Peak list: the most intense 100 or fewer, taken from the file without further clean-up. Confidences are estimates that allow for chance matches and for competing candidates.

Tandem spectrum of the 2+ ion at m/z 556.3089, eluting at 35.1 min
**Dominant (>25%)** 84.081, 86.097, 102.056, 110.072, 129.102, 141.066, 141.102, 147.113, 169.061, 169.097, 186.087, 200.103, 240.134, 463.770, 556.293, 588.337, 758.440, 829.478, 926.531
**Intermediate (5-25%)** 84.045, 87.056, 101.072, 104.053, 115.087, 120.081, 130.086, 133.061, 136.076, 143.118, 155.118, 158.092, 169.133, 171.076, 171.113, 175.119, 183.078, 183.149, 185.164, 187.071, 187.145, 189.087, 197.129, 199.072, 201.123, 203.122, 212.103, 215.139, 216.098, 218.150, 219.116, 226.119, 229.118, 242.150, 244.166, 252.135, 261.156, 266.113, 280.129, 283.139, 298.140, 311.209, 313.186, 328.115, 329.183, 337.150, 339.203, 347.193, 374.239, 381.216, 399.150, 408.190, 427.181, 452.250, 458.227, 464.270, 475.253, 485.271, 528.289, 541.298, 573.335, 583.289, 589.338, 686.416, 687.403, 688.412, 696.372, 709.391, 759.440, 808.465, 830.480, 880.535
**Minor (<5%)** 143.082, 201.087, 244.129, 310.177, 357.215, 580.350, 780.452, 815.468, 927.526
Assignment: ANPAAVIQEAK
P(correct): 0.99
Calculated mass: 1110.6033 Da
Precursor error: -0.1 ppm
Share of listed intensity explained: 53%
Cleavages seen: 9 of 10
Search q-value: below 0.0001
Protein: Co-chaperone DjlA N-terminal domain-containing protein (MXAN_1168, Q1DD45)
Position in protein: 31-41
Taxon: Myxococcus xanthus
Precursor neutral mass: 1110.603 Da
Order not shown by the fragments: A1-N2
Marked peaks: 84.045 imm(E-H2O), 84.081 imm(K-NH3), 86.097 imm(L/I), 87.056 imm(N), 101.072 imm(Q), 102.056 imm(E), 129.102 y1-H2O, 130.086 y1-NH3, 147.113 y1, 158.092 a2, 169.061 b2-NH3, 186.087 b2, 201.123 y2-NH3, 218.150 y2, 240.134 internal-PAA, 242.150 internal-AAV, 266.113 b3-NH3, 283.139 b3, 329.183 y3-H2O, 337.150 b4-NH3, 339.203 internal-PAAV, 347.193 y3, 408.190 b5-NH3, 458.227 y4-NH3, 463.770 y9^2+, 464.270 y9^2+ iso1, 475.253 y4, 580.350 internal-PAAVIQ, 588.337 y5, 589.338 y5 iso1, 687.403 y6, 688.412 y6 iso1, 758.440 y7, 759.440 y7 iso1, 829.478 y8, 830.480 y8 iso1, 926.531 y9, 927.526 y9 iso1

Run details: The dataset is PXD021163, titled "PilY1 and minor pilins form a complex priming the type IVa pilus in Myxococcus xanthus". organism=Myxococcus xanthus DK 1622. The sample: strain: DK1622 derivative. The proteins were cleaved with trypsin. For these measurements the instrument was Q Exactive.